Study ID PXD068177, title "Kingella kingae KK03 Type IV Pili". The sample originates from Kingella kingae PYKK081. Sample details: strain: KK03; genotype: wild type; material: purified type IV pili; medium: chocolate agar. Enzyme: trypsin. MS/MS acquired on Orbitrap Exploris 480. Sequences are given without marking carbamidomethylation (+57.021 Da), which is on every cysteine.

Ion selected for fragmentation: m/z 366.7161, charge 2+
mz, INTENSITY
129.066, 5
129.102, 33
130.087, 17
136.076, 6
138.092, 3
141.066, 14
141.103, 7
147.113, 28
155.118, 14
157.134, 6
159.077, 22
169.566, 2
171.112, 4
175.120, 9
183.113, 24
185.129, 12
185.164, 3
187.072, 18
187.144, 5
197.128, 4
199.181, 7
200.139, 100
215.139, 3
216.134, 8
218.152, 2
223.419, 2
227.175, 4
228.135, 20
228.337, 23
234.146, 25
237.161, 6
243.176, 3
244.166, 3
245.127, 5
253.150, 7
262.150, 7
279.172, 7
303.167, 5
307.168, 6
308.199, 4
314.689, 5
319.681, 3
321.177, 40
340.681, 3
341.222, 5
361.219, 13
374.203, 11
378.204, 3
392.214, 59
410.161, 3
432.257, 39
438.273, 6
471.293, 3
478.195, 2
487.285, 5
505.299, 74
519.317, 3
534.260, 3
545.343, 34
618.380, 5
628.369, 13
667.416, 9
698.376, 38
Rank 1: NLLASSK
ID confidence: probable, 95%
Could also be: none
PTMs: none
Chemical formula: C31H57N9O11
Theoretical neutral mass: 731.4178 Da
Precursor mass error: -0.1 ppm
Matched intensity: 59%
Bonds covered: 6 of 6
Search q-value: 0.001
Neutral mass: 731.418 Da
Annotated peaks: 147.113 y1 | 234.146 y2 | 321.177 y3 | 392.214 y4 | 505.299 y5 | 253.150 y5(2+) | 618.380 y6 | 228.135 b2 | 341.222 b3 | 129.102 y1-18 | 130.087 y1-17 | 216.134 y2-18 | 303.167 y3-18 | 374.203 y4-18 | 487.285 y5-18 | 200.139 a2 | 141.066 AS-18 internal | 157.134 LA-28 internal | 159.077 AS internal | 185.129 LA internal | 199.181 LL-28 internal | 227.175 LL internal